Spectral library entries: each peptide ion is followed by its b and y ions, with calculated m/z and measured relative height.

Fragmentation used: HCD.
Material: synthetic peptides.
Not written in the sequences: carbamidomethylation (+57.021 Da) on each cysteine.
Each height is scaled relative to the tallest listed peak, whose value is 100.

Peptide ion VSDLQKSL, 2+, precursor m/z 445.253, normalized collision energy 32
* 132.102 -> 16 [y1];
* 187.108 -> 56 [b2];
* 219.134 -> 15 [y2];
* 302.135 -> 33 [b3];
* 347.229 -> 100 [y3];
* 415.219 -> 4 [b4];
* 475.287 -> 33 [y4];
* 543.277 -> 5 [b5];
* 588.372 -> 31 [y5];
* 703.398 -> 48 [y6];
* 758.404 -> 10 [b7];
* 790.430 -> 94 [y7]

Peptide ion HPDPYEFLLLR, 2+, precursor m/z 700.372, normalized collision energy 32
* 175.119 -> 10 [y1];
* 235.119 -> 46 [b2];
* 288.203 -> 2 [y2];
* 350.146 -> 10 [b3];
* 401.287 -> 2 [y3];
* 514.371 -> 3 [y4];
* 525.803 -> 19 [y8²⁺];
* 583.316 -> 2 [y9²⁺];
* 631.843 -> 8 [y10²⁺];
* 661.440 -> 12 [y5];
* 790.482 -> 11 [y6];
* 953.545 -> 7 [y7];
* 999.457 -> 2 [b8];
* 1050.598 -> 100 [y8];
* 1112.541 -> 1 [b9];
* 1165.625 -> 25 [y9];
* 1262.678 -> 28 [y10]

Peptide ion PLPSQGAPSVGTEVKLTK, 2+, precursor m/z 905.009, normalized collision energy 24
* 211.144 -> 3 [b2];
* 361.245 -> 1 [y3];
* 651.346 -> 6 [b7];
* 781.433 -> 3 [b16²⁺];
* 799.941 -> 100 [y16²⁺];
* 831.957 -> 3 [b17²⁺];
* 856.483 -> 6 [y17²⁺];
* 875.520 -> 3 [y8];
* 1158.673 -> 19 [y11];
* 1229.710 -> 3 [y12];
* 1286.731 -> 6 [y13];
* 1598.875 -> 3 [y16]

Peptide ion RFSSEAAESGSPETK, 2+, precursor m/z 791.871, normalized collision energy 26
* 147.113 -> 22 [y1];
* 248.160 -> 100 [y2];
* 474.256 -> 91 [y4];
* 478.241 -> 3 [b4];
* 555.247 -> 4 [b11²⁺];
* 561.288 -> 10 [y5];
* 607.283 -> 18 [b5];
* 618.309 -> 12 [y6];
* 668.294 -> 4 [b13²⁺];
* 678.321 -> 5 [b6];
* 705.341 -> 31 [y7];
* 718.818 -> 9 [b14²⁺];
* 749.358 -> 19 [b7];
* 834.384 -> 9 [y8];
* 878.400 -> 44 [b8];
* 965.432 -> 13 [b9];
* 976.458 -> 11 [y10];
* 1022.454 -> 15 [b10];
* 1109.486 -> 94 [b11];
* 1335.581 -> 47 [b13];
* 1436.629 -> 13 [b14]

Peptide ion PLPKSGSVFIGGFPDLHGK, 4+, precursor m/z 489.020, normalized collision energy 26
* 147.113 -> 2 [y1];
* 204.134 -> 5 [y2];
* 211.144 -> 24 [b2];
* 227.642 -> 3 [y4²⁺];
* 333.682 -> 73 [y6²⁺];
* 341.193 -> 6 [y3];
* 347.522 -> 2 [y10³⁺];
* 383.727 -> 3 [b8²⁺];
* 396.545 -> 2 [y11³⁺];
* 407.216 -> 8 [y7²⁺];
* 435.727 -> 4 [y8²⁺];
* 454.277 -> 10 [y4];
* 457.261 -> 13 [b9²⁺];
* 464.238 -> 30 [y9²⁺];
* 513.803 -> 5 [b10²⁺];
* 520.780 -> 11 [y10²⁺];
* 542.313 -> 7 [b11²⁺];
* 569.304 -> 13 [y5];
* 570.824 -> 16 [b12²⁺];
* 581.646 -> 27 [y17³⁺];
* 594.314 -> 5 [y11²⁺];
* 619.340 -> 2 [y18³⁺];
* 644.358 -> 1 [b13²⁺];
* 666.357 -> 100 [y6];
* 715.875 -> 2 [y14²⁺];
* 759.391 -> 3 [y15²⁺];
* 766.446 -> 10 [b8];
* 813.425 -> 3 [y7];
* 870.447 -> 6 [y8];
* 913.514 -> 17 [b9];
* 927.468 -> 23 [y9];
* 1040.552 -> 2 [y10];
* 1140.641 -> 5 [b12]

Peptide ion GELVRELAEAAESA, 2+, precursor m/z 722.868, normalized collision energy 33
* 177.087 -> 90 [y2];
* 187.071 -> 15 [b2];
* 300.155 -> 11 [b3];
* 306.130 -> 13 [y3];
* 377.167 -> 6 [y4];
* 399.224 -> 6 [b4];
* 434.748 -> 14 [b8²⁺];
* 448.204 -> 5 [y5];
* 499.269 -> 56 [b9²⁺];
* 534.788 -> 45 [b10²⁺];
* 555.325 -> 11 [b5];
* 570.306 -> 9 [b11²⁺];
* 577.246 -> 1 [y6];
* 634.828 -> 1 [b12²⁺];
* 684.367 -> 12 [b6];
* 797.452 -> 34 [b7];
* 868.489 -> 47 [b8];
* 997.531 -> 100 [b9];
* 1046.511 -> 4 [y10];
* 1068.568 -> 86 [b10];
* 1139.605 -> 79 [b11];
* 1145.580 -> 3 [y11];
* 1268.648 -> 54 [b12]

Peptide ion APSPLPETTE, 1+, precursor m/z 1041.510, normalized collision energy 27
* 169.097 -> 2 [b2];
* 256.129 -> 4 [b3];
* 350.156 -> 5 [y3];
* 353.182 -> 5 [b4];
* 466.266 -> 29 [b5];
* 563.319 -> 2 [b6];
* 576.251 -> 100 [y5];
* 689.335 -> 3 [y6];
* 692.361 -> 9 [b7];
* 786.388 -> 32 [y7];
* 793.409 -> 6 [b8];
* 873.420 -> 8 [y8];
* 894.457 -> 4 [b9];
* 970.473 -> 4 [y9]